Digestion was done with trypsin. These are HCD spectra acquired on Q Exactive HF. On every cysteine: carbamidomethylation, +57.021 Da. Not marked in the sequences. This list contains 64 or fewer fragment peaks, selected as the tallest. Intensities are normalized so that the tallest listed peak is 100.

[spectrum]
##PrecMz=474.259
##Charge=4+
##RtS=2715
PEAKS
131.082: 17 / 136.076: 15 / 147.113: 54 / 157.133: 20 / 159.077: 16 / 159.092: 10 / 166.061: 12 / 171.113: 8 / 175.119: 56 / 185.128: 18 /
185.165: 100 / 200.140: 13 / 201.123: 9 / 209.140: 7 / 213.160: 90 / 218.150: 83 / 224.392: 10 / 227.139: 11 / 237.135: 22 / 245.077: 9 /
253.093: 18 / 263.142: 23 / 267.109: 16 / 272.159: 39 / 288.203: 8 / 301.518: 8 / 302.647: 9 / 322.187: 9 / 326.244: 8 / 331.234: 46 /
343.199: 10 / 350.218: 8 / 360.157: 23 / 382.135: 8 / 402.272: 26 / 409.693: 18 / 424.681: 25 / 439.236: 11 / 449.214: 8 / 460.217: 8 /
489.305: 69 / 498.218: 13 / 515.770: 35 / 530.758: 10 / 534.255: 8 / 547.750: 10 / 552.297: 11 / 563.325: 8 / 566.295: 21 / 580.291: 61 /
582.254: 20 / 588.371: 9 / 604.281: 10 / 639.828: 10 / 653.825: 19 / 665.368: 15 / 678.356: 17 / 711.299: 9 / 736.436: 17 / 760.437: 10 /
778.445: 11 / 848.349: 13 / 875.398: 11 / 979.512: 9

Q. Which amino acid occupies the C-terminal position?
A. K, that is, lysine.

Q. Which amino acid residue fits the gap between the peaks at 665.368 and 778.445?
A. Gap: 113.077 | Match: leucine or isoleucine (L/I) | Residue mass: 113.084

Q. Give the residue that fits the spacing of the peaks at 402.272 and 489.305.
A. The residue mass of serine (S) is 87.032, which matches the gap of 87.033.

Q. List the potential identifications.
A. VLVHESIHDEFVSALAK
ID confidence: confident

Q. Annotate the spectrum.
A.
ion	m/z
a2	185.165
b2	213.160
y2	218.150
y5	489.305
b10++	580.291
y1	147.113
y3	331.234
internal SAL	272.159
b9++	515.770
y4	402.272
internal VH	237.135
internal AL-CO	157.133
b11++	653.825
internal AL	185.128
internal HD	253.093
internal SA-CO	131.082
internal SA	159.077
internal HE	267.109
b6	665.368
y2-H2O	200.140
b7	778.445
b7-H2O	760.437
internal SALA	343.199
y2-NH3	201.123
y9	979.512
internal DE	245.077
y6	588.371
internal HDE	382.135
internal LVH	350.218
internal VH-CO	209.140

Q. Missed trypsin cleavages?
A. There are none.

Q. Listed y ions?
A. y1, y2, y3, y4, y5, y6 and y9.

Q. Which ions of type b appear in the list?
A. b2, b6, b7, b9, b10 and b11.